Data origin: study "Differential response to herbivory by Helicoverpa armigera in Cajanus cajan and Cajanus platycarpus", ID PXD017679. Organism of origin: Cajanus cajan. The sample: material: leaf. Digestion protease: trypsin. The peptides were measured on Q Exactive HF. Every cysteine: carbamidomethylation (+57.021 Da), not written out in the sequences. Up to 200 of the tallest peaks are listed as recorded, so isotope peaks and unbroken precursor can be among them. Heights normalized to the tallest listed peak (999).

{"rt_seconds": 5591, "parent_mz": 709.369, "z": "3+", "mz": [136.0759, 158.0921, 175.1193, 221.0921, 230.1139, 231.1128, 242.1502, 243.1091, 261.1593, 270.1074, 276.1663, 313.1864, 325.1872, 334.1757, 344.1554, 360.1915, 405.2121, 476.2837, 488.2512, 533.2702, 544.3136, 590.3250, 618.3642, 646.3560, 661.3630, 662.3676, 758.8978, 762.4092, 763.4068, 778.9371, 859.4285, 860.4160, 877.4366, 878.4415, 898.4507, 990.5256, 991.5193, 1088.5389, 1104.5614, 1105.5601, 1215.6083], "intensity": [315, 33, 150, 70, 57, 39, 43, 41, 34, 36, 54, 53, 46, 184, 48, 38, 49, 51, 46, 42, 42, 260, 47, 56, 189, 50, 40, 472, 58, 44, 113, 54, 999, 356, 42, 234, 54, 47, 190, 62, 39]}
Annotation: 175.12 [y1 +R], 276.17 [y2 +T], 476.28 [y4 +SL], 590.33 [y5 +N], 661.36 [y6 +A], 762.41 [y7 +T], 877.44 [y8 +D], 990.53 [y9 +I], 1104.56 [y10 +N], 221.09 [b2 +YG], 334.18 [b3 +L], 405.21 [b4 +A], 533.27 [b6 +AG], 646.36 [b7 +I], 158.09 [y1-NH3], 859.43 [y8-H2O], 860.42 [y8-NH3], 618.36 [a7], 230.11 [internal TQ], 242.15 [internal GLA], 243.11 [internal QN], 261.16 [internal IF], 313.19 [internal GLAA], 344.16 [internal TQN], 136.08 [imm Y], 662.37 [y6 isotope], 763.41 [y7 isotope], 878.44 [y8 isotope], 1105.56 [y10 isotope]
ID: YGLAAGIFTQNIDTANSLTR (prob. 0.99)
Chemical formula: C93H148N26O31; Explained intensity: 89%; Protein's organism: Cajanus cajan; Neutral mass: 2125.085 Da